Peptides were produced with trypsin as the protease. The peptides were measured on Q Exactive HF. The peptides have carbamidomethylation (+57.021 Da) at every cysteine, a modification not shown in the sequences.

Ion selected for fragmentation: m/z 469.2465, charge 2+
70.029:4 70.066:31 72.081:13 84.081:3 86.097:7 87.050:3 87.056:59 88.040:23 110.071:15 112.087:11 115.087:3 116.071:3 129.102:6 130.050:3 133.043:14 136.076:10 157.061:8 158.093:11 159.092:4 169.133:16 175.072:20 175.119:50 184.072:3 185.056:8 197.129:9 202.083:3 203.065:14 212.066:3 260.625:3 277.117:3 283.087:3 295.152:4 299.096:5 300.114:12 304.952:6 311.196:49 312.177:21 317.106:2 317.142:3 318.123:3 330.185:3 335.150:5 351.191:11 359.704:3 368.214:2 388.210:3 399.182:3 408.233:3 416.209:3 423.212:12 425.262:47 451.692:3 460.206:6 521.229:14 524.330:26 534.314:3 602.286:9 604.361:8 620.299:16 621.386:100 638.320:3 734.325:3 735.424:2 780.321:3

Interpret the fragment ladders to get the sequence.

The precursor ion at m/z 469.2465 carries charge 2+, so its neutral mass is 936.478 Da.

y ladder from the C-terminus, baseline water + proton = 19.018:
y1 175.119: +156.101 = R
y2 312.177: +137.058 = H
y3 425.262: +113.085 = L/I
y4 524.330: +99.068 = V
y5 621.386: +97.056 = P
y6 735.424: +114.038 = N
Subtract the last y ion from the whole peptide (MH+): 202.06 = a gap (could be A + M, or D + S, in either order)

b ladder (N-terminus first), start = proton (1.007):
b2 203.065: +202.058 = a gap (could be A + M, or D + S, in either order)
b3 317.106: +114.041 = N

From these steps alone: [202.058]NPVLHR. Read L as L or I.

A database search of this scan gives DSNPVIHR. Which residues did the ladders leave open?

The gap of 202.058 is DS, calculated 202.059.
Its calculated mass is 936.478 Da, and the precursor gives 936.478.

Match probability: 99%
Assignments:
y_1 175.119
y_2 312.177
y_3 425.262
y_4 524.330
y_5 621.386
y_5^2+ 311.196
y_6 735.424
y_6^2+ 368.214
b_2 203.065
b_3 317.106
y_1-17 158.093
y_2-17 295.152
y_3-17 408.233
y_5-17 604.361
y_6-17^2+ 359.704
b_2-18 185.056
b_3-18 299.096
a_1 88.040
a_2 175.072
int. PV-28 169.133
int. SN-18 184.072
int. PV 197.129
int. SN 202.083
immonium P 70.066
immonium V 72.081
immonium L/I 86.097
immonium N 87.056
immonium H 110.071
immonium R-17 112.087